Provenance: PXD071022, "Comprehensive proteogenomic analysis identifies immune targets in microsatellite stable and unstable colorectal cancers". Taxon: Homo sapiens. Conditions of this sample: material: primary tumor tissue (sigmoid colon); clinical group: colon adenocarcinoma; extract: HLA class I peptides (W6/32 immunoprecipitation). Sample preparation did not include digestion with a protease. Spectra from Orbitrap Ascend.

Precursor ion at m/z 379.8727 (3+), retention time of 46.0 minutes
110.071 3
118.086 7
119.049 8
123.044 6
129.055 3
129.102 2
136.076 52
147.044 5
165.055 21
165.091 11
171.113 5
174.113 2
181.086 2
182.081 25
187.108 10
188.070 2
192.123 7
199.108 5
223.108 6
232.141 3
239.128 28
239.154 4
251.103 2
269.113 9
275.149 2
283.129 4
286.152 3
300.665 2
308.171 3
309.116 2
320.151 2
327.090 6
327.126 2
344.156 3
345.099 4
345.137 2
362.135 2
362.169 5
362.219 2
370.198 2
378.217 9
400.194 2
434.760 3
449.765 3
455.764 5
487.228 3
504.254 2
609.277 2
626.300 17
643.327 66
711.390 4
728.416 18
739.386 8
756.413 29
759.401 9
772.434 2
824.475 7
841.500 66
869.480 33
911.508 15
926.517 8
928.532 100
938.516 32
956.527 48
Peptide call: RENSRLLSY - very high, 99%
Theoretical neutral mass: 1136.5938 Da
Mass error: +2.1 ppm
Matched intensity: 55%
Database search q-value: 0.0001
From protein: Calcium-binding and coiled-coil domain-containing protein 2 (CALCOCO2, Q13137)
Protein's organism: Homo sapiens
Measured neutral mass: 1136.596 Da
Residues the ladder does not order: R1-E2
Labelled peaks:
110.071 3 ?
118.086 7 ?
119.049 8 ?
123.044 6 ?
129.055 3 ?
129.102 2 ?
136.076 52 imm. Y
147.044 5 ?
165.055 21 ?
165.091 11 ?
171.113 5 ?
174.113 2 ?
181.086 2 ?
182.081 25 y1
187.108 10 ?
188.070 2 ?
192.123 7 ?
199.108 5 ?
223.108 6 ?
232.141 3 ?
239.128 28 ?
239.154 4 ?
251.103 2 y2-H2O
269.113 9 y2
275.149 2 ?
283.129 4 ?
286.152 3 b2
300.665 2 ?
308.171 3 ?
309.116 2 ?
320.151 2 ?
327.090 6 ?
327.126 2 ?
344.156 3 ?
345.099 4 ?
345.137 2 ?
362.135 2 ?
362.169 5 ?
362.219 2 ?
370.198 2 b6-NH3²⁺
378.217 9 ?
400.194 2 b3
434.760 3 ?
449.765 3 ?
455.764 5 ?
487.228 3 b4
504.254 2 ?
609.277 2 ?
626.300 17 b5-NH3
643.327 66 b5
711.390 4 ?
728.416 18 a6
739.386 8 b6-NH3
756.413 29 b6
759.401 9 ?
772.434 2 ?
824.475 7 ?
841.500 66 ?
869.480 33 ?
911.508 15 ?
926.517 8 ?
928.532 100 a8
938.516 32 b8-H2O
956.527 48 b8